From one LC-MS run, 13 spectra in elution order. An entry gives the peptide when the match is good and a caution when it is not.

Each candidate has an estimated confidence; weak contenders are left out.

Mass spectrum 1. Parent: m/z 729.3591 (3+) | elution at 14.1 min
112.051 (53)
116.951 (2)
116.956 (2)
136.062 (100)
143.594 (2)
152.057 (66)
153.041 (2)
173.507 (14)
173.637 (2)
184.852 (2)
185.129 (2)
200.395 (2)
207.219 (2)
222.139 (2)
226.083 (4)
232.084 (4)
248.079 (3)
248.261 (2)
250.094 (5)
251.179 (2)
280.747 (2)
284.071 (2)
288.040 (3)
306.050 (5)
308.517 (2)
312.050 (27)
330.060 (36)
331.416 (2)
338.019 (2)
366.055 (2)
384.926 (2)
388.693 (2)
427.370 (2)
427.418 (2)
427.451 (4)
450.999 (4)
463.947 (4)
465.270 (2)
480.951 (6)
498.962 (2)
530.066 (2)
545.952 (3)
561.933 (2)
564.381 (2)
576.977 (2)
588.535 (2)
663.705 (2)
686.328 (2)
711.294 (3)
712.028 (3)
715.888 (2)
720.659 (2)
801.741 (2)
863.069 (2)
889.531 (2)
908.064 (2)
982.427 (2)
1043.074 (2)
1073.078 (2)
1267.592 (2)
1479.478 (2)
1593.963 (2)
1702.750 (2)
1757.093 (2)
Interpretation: unknown
Neutral mass: 2185.055 Da

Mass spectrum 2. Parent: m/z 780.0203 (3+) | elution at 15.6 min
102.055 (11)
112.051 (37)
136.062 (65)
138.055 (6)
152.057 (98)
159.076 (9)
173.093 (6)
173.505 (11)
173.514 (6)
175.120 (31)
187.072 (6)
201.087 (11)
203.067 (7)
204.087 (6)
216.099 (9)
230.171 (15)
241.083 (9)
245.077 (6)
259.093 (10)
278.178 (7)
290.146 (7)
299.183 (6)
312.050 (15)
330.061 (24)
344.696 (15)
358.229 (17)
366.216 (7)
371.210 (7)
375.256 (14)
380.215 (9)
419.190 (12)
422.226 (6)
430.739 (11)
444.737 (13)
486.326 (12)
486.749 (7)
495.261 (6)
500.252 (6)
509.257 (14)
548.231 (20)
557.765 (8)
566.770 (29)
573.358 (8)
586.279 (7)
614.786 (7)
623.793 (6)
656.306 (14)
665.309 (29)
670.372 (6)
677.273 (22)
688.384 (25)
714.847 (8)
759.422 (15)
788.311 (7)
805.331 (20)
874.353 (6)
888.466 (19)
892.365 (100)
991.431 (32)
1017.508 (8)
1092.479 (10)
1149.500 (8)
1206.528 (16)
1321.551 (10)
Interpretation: no peptide assigned
Neutral mass: 2337.039 Da

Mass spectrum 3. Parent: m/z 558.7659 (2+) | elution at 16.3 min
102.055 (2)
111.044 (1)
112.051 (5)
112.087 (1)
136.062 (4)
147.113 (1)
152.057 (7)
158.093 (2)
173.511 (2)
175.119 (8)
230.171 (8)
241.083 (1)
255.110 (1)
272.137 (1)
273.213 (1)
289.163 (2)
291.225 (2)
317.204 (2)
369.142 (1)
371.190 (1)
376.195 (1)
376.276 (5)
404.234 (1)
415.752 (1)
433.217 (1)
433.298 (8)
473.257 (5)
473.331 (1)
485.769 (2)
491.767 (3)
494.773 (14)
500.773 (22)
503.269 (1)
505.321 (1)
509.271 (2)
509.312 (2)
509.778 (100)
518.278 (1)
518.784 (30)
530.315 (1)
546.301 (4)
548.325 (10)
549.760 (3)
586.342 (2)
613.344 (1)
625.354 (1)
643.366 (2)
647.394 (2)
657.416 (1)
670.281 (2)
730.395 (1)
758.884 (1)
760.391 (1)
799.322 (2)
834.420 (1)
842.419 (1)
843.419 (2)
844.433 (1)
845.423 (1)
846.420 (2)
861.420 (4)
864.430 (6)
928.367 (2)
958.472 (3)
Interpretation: (tmt)-SSS(ph)LGSNR
Assignment confidence: strong, 95%
PTMs: a TMT 6/10/11-plex tag on the N-terminus and phosphorylation on S3; Protein: Zinc finger CCCH domain-containing protein 13 (ZC3H13, Q5T200); Protein's organism: Homo sapiens; Neutral mass: 1115.517 Da
Annotation:
112.087	R-NH3 immonium
158.093	y1-NH3
175.119	y1
230.171	tag ion
272.137	y2-NH3
289.163	y2
317.204	b1
376.195	y3
404.234	b2
433.217	y4
473.257	b3-H3PO4
509.778	p-H3PO4^2
546.301	y5
549.760	p-H2O^2
586.342	b4-H3PO4
643.366	b5-H3PO4
730.395	b6-H3PO4
844.433	b7-H3PO4

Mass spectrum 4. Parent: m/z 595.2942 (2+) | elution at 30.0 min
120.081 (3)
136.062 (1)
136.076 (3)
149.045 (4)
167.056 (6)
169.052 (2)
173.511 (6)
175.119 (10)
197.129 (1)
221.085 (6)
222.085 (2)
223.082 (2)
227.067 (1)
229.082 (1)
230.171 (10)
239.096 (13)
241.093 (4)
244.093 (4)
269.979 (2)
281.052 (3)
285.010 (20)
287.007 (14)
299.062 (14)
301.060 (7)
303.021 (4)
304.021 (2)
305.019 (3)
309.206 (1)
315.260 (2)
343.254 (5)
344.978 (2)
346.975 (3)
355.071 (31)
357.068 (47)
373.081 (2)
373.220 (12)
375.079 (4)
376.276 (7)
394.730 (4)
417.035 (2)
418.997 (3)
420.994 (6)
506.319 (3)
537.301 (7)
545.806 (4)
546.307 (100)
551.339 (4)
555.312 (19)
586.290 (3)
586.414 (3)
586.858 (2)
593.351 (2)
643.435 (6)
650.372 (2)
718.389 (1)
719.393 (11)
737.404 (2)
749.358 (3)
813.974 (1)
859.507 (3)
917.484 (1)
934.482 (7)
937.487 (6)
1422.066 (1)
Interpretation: (tmt)-LYSGS(ph)PTR
Assignment confidence: strong, 95%
PTMs: a TMT 6/10/11-plex tag on the N-terminus and phosphorylation on S5; Protein: GATOR2 complex protein WDR59 (WDR59, Q6PJI9); Protein's organism: Homo sapiens; Neutral mass: 1188.574 Da
Annotation:
136.076	Y immonium
175.119	y1
230.171	tag ion
315.260	a1
343.254	b1
373.220	y3
506.319	b2
546.307	p-H3PO4^2
586.290	p-H2O^2
593.351	b3
650.372	b4
719.393	b5-H3PO4
749.358	y7-H3PO4

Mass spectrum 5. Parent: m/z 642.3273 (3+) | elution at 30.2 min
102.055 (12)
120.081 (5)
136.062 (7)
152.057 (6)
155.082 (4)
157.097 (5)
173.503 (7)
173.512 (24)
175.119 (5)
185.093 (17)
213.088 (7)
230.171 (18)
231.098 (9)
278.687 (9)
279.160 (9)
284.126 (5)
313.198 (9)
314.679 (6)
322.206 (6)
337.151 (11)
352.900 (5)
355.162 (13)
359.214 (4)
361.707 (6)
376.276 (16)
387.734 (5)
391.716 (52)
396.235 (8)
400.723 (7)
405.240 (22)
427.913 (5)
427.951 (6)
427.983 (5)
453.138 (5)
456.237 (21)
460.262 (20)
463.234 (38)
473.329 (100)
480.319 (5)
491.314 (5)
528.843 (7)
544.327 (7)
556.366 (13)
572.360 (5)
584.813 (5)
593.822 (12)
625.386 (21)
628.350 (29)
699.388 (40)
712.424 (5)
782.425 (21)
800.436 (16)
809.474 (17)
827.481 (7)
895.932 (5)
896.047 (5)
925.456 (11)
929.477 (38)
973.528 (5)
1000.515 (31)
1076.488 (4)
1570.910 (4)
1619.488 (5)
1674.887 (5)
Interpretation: (tmt)-ETPAATEAPSST(ph)PK(tmt)
Assignment confidence: very strong, 98%
PTMs: a TMT 6/10/11-plex tag on the N-terminus, phosphorylation on T12 and a TMT 6/10/11-plex tag on K14; Protein: Brain acid soluble protein 1 (BASP1, P80723); Protein's organism: Homo sapiens; Neutral mass: 1923.960 Da
Annotation:
102.055	E immonium
157.097	int(PS-CO)
185.093	int(PS)
213.088	int(TE-H2O)
230.171	tag ion
231.098	int(TE)
278.687	y3-H3PO4^2
322.206	y4-H3PO4^2
359.214	b1
376.276	y1
453.138	int(PSST(ph))
460.262	b2
463.234	y6^2
473.329	y2
556.366	y3-H3PO4
628.350	b4
699.388	b5
782.425	b6-H2O
800.436	b6
827.481	y6-H3PO4
925.456	y6
929.477	b7
1000.515	b8

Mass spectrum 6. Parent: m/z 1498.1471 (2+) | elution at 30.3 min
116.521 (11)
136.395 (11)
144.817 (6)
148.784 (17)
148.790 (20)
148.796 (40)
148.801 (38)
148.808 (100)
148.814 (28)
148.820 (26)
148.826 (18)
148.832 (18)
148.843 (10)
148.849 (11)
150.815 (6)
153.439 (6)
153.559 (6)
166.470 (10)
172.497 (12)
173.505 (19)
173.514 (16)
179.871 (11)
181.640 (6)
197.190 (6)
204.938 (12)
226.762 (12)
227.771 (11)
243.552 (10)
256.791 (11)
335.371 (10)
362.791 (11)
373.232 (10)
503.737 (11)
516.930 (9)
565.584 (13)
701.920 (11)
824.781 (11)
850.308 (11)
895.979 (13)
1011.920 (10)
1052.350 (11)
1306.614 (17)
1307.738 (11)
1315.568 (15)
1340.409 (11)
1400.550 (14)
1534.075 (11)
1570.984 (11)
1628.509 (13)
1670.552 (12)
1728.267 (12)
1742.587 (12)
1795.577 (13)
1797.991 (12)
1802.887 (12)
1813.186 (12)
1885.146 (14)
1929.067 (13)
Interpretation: unassigned
Neutral mass: 2994.280 Da

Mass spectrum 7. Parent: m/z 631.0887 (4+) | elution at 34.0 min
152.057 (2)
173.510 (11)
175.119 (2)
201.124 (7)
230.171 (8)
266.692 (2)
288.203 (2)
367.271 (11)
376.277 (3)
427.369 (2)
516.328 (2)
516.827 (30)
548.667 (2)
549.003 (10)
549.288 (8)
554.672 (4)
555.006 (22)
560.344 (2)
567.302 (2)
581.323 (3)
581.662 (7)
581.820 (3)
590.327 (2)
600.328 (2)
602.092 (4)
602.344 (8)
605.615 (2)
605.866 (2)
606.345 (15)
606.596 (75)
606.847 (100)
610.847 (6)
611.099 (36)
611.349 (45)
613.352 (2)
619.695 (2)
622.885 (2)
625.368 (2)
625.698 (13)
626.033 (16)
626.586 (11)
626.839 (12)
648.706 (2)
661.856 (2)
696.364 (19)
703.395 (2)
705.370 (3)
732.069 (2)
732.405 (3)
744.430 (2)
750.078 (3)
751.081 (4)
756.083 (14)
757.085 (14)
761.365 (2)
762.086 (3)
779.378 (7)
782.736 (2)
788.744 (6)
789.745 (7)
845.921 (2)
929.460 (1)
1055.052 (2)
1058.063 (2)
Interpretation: (tmt)-SYSPDGK(tmt)ES(ph)PSDK(tmt)K(tmt)
Assignment confidence: strong, 90%
PTMs: a TMT 6/10/11-plex tag on the N-terminus, a TMT 6/10/11-plex tag on K7, phosphorylation on S9, a TMT 6/10/11-plex tag on K13 and a TMT 6/10/11-plex tag on K14; Protein: Matrin-3 (MATR3, P43243); Protein's organism: Homo sapiens; Neutral mass: 2520.326 Da
Annotation:
230.171	tag ion
367.271	y2^2
376.277	y1
516.827	y5^2
549.288	b3-H2O
567.302	b3
581.662	y9^3
600.328	y6^2
606.596	p-H3PO4^4
606.847	p-H3PO4^4 M+1
626.586	p-H2O^4
626.839	p-NH3^4
661.856	b8^2
696.364	b9-H3PO4^2
761.365	b5-H2O
779.378	b5
845.921	b12-H3PO4^2

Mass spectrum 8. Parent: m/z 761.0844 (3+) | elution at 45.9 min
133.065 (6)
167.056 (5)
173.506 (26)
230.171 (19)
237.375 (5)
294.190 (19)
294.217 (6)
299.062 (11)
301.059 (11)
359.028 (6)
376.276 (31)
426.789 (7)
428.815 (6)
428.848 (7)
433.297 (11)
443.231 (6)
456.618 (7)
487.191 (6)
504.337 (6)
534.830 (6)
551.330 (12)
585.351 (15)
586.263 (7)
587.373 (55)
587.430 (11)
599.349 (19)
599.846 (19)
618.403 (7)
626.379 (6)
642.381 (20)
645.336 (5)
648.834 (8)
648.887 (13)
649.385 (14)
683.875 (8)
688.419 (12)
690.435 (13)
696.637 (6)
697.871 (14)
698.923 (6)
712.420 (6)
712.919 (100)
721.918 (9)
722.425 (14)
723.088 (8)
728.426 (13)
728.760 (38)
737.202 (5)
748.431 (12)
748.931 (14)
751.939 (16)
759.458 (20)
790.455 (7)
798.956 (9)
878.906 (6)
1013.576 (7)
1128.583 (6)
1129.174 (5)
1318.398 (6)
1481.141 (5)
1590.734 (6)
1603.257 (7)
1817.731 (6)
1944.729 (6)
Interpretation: (tmt)-K(tmt)PS(ph)VSEEVQATPNK(tmt)
Assignment confidence: strong, 90%
Not ruled out: (tmt)-K(tmt)PSVS(ph)EEVQATPNK(tmt) (very weak, 10%)
Positional isomers that this scan does not fully resolve.
PTMs: a TMT 6/10/11-plex tag on the N-terminus, a TMT 6/10/11-plex tag on K1, phosphorylation on S3 and a TMT 6/10/11-plex tag on K14; Protein: G patch domain-containing protein 8 (GPATCH8, Q9UKJ3); Protein's organism: Homo sapiens; Neutral mass: 2280.231 Da
Annotation (first sequence):
230.171	tag ion
294.190	y3^2
294.217	b1^2
376.276	y1
426.789	b4-H3PO4^2
534.830	b6-H3PO4^2
587.373	y3
587.430	b1
599.349	b7-H3PO4^2
599.846	b7-H3PO4^2 M+1
648.887	b8-H3PO4^2
649.385	b8-H3PO4^2 M+1
688.419	y4
697.871	b8^2
712.919	b9-H3PO4^2
728.426	p-H3PO4^3
748.431	b10-H3PO4^2
748.931	b10-H3PO4^2 M+1
759.458	y5
798.956	b11-H3PO4^2

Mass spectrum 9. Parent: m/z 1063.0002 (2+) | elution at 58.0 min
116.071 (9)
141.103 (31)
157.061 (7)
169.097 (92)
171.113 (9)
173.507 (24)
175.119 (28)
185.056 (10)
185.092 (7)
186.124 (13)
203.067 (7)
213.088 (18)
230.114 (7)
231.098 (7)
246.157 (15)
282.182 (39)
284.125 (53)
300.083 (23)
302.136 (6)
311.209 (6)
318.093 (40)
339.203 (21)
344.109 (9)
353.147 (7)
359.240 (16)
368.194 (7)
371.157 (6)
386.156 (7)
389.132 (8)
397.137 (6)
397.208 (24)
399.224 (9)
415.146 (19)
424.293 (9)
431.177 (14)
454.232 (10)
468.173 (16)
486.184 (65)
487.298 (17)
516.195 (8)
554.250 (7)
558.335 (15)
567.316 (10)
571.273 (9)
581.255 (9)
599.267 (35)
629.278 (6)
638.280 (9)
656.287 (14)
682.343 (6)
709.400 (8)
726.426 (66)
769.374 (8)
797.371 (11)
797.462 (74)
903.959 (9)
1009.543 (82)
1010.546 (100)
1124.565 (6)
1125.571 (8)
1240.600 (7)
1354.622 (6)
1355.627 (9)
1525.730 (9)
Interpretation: (tmt)-ALTS(ph)DLY(ph)APM(ox)VAGALAR
Assignment confidence: weak, 40%
Not ruled out: (tmt)-ALT(ph)SDLY(ph)APM(ox)VAGALAR (very weak, 20%)
Positional isomers that this scan does not fully resolve.
Neutral mass: 2123.986 Da
Annotation (first sequence):
175.119	y1
246.157	y2
359.240	y3
487.298	y5
558.335	y6
682.343	b4
769.374	a5
797.371	b5

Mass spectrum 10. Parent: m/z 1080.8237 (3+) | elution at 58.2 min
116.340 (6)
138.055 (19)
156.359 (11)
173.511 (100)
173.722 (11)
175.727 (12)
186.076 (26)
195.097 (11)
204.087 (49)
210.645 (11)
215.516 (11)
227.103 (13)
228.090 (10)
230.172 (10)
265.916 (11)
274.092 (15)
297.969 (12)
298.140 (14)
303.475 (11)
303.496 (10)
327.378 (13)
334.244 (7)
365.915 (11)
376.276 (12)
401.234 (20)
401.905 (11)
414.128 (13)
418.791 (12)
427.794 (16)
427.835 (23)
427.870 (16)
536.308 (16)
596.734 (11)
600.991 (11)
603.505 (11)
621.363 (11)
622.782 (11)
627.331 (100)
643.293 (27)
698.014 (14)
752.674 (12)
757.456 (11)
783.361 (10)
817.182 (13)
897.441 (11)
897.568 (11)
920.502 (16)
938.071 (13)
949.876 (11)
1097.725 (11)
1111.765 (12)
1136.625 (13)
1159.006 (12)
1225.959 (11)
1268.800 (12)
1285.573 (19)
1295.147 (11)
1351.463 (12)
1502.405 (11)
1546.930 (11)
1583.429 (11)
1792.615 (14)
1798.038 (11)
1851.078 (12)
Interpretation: (tmt)-GNPEPPVSGEMDDNSLSPEAC(cam)YEC(cam)K(tmt)
Assignment confidence: strong, 90%
PTMs: a TMT 6/10/11-plex tag on the N-terminus, carbamidomethylation on C21, carbamidomethylation on C24 and a TMT 6/10/11-plex tag on K25; Protein: Fibrillin-1 (FBN1, P35555); Protein's organism: Homo sapiens; Neutral mass: 3239.449 Da
Annotation:
230.172	tag ion
298.140	int(PEA)
376.276	y1
401.234	b2
536.308	y2
627.331	b4
643.293	y8^2
920.502	b7
1285.573	y8

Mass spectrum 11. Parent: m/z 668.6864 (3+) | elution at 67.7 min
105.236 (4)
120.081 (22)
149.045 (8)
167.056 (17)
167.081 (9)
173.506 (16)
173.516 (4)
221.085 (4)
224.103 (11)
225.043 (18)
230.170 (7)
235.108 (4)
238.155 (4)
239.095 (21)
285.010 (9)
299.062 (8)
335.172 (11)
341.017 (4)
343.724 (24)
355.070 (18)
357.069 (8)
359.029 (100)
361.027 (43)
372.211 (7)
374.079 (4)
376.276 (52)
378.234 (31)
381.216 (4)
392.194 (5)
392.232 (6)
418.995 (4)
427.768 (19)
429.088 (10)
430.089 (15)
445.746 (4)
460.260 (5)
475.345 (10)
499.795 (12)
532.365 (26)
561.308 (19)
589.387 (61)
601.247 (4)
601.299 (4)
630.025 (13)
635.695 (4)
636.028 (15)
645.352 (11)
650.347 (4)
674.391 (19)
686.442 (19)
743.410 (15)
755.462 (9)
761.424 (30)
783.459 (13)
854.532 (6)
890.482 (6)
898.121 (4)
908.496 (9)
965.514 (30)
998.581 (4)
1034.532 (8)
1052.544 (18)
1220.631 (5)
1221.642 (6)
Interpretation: (tmt)-TETISFGSVS(ph)PGGVK(tmt)
Assignment confidence: very strong, 99%
PTMs: a TMT 6/10/11-plex tag on the N-terminus, phosphorylation on S10 and a TMT 6/10/11-plex tag on K15; Protein: Band 4.1-like protein 3 (EPB41L3, Q9Y2J2); Protein's organism: Homo sapiens; Neutral mass: 2003.037 Da
Annotation:
120.081	F immonium
230.170	tag ion
235.108	int(SF)
343.724	y5^2
376.276	y1
378.234	y6-H3PO4^2
427.768	y7-H3PO4^2
460.260	b2
475.345	y2
499.795	y9-H3PO4^2
532.365	y3
561.308	b3
589.387	y4
636.028	p-H3PO4^3
674.391	b4
686.442	y5
743.410	b5-H2O
755.462	y6-H3PO4
761.424	b5
854.532	y7-H3PO4
890.482	b6-H2O
908.496	b6
965.514	b7
998.581	y9-H3PO4
1034.532	b8-H2O
1052.544	b8
1220.631	b10-H3PO4
1221.642	b10-H3PO4 M+1

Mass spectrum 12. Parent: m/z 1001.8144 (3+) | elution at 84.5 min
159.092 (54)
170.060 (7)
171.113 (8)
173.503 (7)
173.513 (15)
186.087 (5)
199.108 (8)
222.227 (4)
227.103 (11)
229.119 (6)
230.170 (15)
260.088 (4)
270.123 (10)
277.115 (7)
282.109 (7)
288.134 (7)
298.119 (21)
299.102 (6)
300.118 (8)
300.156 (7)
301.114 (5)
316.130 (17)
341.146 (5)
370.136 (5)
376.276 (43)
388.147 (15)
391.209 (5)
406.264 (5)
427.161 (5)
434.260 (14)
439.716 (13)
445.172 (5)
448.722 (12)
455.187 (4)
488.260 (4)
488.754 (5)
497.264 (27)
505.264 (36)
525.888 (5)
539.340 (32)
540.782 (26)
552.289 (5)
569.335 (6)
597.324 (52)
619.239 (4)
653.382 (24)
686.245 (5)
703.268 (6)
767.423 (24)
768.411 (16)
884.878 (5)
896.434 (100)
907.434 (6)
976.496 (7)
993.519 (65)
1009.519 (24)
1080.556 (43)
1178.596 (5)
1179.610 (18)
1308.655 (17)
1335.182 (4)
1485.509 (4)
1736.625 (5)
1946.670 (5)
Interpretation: unassigned
Neutral mass: 3002.421 Da

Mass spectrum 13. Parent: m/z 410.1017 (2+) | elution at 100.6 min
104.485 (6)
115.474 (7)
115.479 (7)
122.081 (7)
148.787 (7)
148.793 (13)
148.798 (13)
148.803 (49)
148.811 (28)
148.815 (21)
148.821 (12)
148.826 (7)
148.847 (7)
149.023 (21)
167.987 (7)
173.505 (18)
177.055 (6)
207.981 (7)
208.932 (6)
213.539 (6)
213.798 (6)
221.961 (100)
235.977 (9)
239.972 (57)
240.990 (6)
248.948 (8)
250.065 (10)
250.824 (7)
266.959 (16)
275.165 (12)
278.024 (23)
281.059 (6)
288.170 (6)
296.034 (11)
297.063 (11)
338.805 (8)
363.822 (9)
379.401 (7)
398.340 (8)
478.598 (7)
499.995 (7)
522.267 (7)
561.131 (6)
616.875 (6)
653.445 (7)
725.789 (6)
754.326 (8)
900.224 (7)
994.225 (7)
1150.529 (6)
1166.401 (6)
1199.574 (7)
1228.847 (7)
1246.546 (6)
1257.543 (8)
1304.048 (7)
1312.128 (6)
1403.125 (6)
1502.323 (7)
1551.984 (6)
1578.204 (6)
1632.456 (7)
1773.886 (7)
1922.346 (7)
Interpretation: none found
Neutral mass: 818.189 Da

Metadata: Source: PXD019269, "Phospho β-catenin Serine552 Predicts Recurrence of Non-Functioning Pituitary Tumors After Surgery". The biological source of the sample is Homo sapiens. Phosphoproteomic comparison of non-functioning pituitary neuroendocrine tumours grouped as non-invasive/non-recurrent, invasive and recurrent, aiming to find phosphorylation markers of recurrence after surgery. Tumour lysates were pooled per subgroup, TMT 4-plex labelled, combined, fractionated into 12 fractions and each fraction run in duplicate. SDS lysis of frozen tumour tissue, pooling per subgroup, trypsin digestion, TMT 4-plex labelling, basic pH RP fractionation into 12 fractions, TiO2 phosphopeptide enrichment; nanoLC-MS/MS on Orbitrap Fusion/Velos, HCD, data-dependent. Recorded for this sample: material: pituitary tumour tissue; clinical group: non-functioning pituitary tumour; extract: TiO2 phosphopeptide enrichment; tmt channels: non-invasive/non-recurrent (126), invasive (127, 129), recurrent (130); fraction: bRPLC fraction 6. The peptides come from proteins digested with trypsin. The experiment used HCD for fragmentation.